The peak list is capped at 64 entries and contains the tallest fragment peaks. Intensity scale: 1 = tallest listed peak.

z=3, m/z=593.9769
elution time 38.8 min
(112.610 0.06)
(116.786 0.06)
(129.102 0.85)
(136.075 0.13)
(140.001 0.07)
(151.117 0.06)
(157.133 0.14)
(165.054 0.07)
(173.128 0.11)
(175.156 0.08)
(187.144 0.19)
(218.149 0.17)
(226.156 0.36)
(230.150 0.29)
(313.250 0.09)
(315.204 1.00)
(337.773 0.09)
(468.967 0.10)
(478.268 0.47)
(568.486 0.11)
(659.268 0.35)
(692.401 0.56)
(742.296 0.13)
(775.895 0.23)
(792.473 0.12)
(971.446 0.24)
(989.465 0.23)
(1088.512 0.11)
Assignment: TKPPEGYDTVTLYPKA (0.90)
PTMs: none; Precursor mass error: -0.1 ppm; Bond coverage: 6 of 15; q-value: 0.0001; Protein: PDZ and LIM domain protein 3 (PDLIM3, Q53GG5); Species: Homo sapiens; Observed mass: 1778.909 Da; Order taken from the database: T1-K2, P3-T9, T11-L12, K15-A16
Peak annotations:
y3	315.20
y6	692.40
y4	478.27
internal-KP	226.16
internal-PPEGYD	659.27
b2	230.15
b9-H2O	971.45
y14^2	775.90
b9	989.47
y2	218.15
imm. Y	136.08
b10	1088.51

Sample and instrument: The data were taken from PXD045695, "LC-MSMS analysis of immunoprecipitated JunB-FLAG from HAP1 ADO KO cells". The sample was sourced from Homo sapiens. Sample conditions: strain: HAP1; material: cells; genotype: ADO knockout, transfected with JUNB-FLAG plasmid; health: chronic myelogenous leukemia derived cell line; treatment: non-targeting control siRNA; dose: 25 nM siRNA; medium: IMDM; extract: JUNB-FLAG immunoprecipitation (Flag-Trap), Arg-C digest. Spectra were recorded on Orbitrap Eclipse using HCD fragmentation.